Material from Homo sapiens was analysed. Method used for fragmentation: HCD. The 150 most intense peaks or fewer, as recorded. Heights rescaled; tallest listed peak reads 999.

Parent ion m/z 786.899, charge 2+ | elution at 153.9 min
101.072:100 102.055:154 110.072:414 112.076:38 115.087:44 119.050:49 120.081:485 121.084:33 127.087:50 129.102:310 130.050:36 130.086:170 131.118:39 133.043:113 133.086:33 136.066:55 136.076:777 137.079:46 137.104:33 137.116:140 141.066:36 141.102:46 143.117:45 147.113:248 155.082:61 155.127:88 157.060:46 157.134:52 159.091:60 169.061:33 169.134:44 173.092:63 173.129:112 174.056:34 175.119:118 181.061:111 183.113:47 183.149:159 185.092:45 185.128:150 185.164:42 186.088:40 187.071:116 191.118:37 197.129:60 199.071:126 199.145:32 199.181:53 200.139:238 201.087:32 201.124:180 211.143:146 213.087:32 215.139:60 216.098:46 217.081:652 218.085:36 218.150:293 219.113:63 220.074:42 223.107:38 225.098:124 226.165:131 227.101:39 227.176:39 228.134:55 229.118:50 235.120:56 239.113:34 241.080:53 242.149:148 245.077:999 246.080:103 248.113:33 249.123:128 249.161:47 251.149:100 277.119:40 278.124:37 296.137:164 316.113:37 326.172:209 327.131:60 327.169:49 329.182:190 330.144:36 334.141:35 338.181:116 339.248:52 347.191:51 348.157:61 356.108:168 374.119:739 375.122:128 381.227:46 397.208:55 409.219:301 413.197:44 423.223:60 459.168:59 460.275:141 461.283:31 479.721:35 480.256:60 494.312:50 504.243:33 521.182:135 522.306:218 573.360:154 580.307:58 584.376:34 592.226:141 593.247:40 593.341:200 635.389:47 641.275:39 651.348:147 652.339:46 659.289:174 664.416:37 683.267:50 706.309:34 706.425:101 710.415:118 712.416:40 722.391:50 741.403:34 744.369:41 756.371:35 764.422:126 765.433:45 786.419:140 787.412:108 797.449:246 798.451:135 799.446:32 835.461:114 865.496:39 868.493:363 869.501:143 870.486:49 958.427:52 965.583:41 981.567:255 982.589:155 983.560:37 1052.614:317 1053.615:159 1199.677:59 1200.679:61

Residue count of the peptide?
The peptide is 14 residues long.

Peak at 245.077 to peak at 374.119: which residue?
A gap of 129.042 fits glutamate (E), residue mass 129.043.

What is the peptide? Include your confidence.
DEEFALASHLIEAK - firm, 99%

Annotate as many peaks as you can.
y1+ (147.113); y2+ (218.150); y3+ (347.191); y4+ (460.275); y5+ (573.360); y6+ (710.415); y7+ (797.449); y8+ (868.493); y9+ (981.567); y10+ (1052.614); y11+ (1199.677); b2+ (245.077); b3+ (374.119); b4+ (521.182); b5+ (592.226); y1-H2O+ (129.102); y1-NH3+ (130.086); y2-H2O+ (200.139); y2-NH3+ (201.124); y3-H2O+ (329.182); b3-H2O+ (356.108); a2+ (217.081); internal AL-CO (157.134); internal EA-CO (173.092); internal AL (185.128); internal FA-CO (191.118); internal LI-CO (199.181); internal EA (201.087); internal FA (219.113); internal SH (225.098); internal LI (227.176); internal EF-CO (249.123); internal HL (251.149); internal EF (277.119); internal ASH-H2O (278.124); internal ASH (296.137); internal EFA-H2O (330.144); internal SHL (338.181); internal EFA (348.157); internal LASH (409.219); immonium E (102.055); immonium H (110.072); immonium F (120.081); immonium F iso1 (121.084); a2+ iso1 (218.085); b2+ iso1 (246.080); b3+ iso1 (375.122); y7+ iso1 (798.451); y8+ iso1 (869.501); y10+ iso1 (1053.615); y11+ iso1 (1200.679)

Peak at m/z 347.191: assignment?
The identity of the m/z 347.191 peak is y3+: the last 3 residues (EAK), charge 1+.

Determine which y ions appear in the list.
y1, y2, y3, y4, y5, y6, y7, y8, y9, y10 and y11.